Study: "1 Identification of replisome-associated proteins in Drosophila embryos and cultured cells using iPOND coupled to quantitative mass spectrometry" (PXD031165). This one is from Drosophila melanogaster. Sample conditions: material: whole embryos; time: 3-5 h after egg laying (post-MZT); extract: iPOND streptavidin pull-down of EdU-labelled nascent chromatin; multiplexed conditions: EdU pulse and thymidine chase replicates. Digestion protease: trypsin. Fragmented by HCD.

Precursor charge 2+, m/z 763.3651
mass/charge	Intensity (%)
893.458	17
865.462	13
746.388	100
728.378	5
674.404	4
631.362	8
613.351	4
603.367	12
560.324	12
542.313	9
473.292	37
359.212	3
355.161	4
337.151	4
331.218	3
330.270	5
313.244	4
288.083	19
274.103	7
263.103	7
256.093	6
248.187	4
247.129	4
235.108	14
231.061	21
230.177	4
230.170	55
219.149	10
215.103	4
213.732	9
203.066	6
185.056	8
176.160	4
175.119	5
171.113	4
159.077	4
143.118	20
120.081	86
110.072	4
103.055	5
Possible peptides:
- K(tmt)DSADFVDDGLD (prob. 0.85)
Mods: a TMT 6/10/11-plex tag on K1; Elemental formula: C62[13C]4H101N14[15N]O26; Intensity explained: 88%; Bond coverage: 6 of 11; Measured neutral mass: 1524.716 Da; Order taken from the database: K1-D2, V7-G10, L11-D12
Peak identities: 120.081 imm F, 143.118 int(GL-CO), 159.077 int(SA), 171.113 int(GL), 185.056 int(DS-H2O), 203.066 int(DS), 215.103 int(VD), 230.170 whole tag, 231.061 int(DD), 235.108 int(DF-CO), 247.129 y2, 256.093 int(DSA-H2O), 263.103 int(DF), 274.103 int(DSA), 288.083 int(DDG), 330.270 a1, 473.292 b2, 542.313 b3-H2O, 560.324 b3, 603.367 a4, 613.351 b4-H2O, 631.362 b4, 728.378 b5-H2O, 746.388 b5, 865.462 a6, 893.458 b6